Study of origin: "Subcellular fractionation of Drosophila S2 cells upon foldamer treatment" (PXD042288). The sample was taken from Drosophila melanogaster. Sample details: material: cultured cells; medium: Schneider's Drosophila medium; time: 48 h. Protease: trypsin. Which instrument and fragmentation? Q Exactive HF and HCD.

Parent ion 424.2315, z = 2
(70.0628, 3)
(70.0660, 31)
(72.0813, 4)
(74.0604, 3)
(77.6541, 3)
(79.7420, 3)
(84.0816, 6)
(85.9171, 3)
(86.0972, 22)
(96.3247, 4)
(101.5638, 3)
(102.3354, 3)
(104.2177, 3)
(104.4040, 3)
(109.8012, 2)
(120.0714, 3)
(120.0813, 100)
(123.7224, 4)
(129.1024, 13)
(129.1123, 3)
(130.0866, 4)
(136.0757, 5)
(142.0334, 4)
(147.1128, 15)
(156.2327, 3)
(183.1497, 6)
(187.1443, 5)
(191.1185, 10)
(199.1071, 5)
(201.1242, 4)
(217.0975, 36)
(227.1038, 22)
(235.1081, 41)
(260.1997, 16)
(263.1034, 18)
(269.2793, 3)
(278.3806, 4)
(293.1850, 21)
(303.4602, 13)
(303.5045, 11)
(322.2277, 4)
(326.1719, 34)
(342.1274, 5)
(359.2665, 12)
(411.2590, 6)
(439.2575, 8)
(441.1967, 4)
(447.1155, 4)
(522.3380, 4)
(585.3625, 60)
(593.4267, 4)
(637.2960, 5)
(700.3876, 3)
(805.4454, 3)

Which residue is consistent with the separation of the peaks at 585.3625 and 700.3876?
The gap is 115.0251, which matches aspartate (D), residue mass 115.0269.

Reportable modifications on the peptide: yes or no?
Nope.

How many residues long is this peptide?
The peptide has 7 residues.

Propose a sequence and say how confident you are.
* FDPEVLK, confident

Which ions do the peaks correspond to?
- 147.1128: y1
- 260.1997: y2
- 359.2665: y3
- 585.3625: y5
- 293.1850: y5^2
- 700.3876: y6
- 263.1034: b2
- 129.1024: y1-H2O
- 130.0866: y1-NH3
- 235.1081: a2
- 199.1071: int. PE-CO
- 227.1038: int. PE
- 326.1719: int. PEV
- 439.2575: int. PEVL
- 441.1967: int. DPEV
- 70.0660: imm(P)
- 72.0813: imm(V)
- 84.0816: imm(K-NH3)
- 86.0972: imm(L/I)
- 120.0813: imm(F)

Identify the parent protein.
Eukaryotic translation initiation factor 3 subunit C (eIF3c, A1ZAX1), residues 491 to 497.

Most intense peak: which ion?
Assignment for m/z 120.0813: imm(F), i.e. the immonium ion of phenylalanine.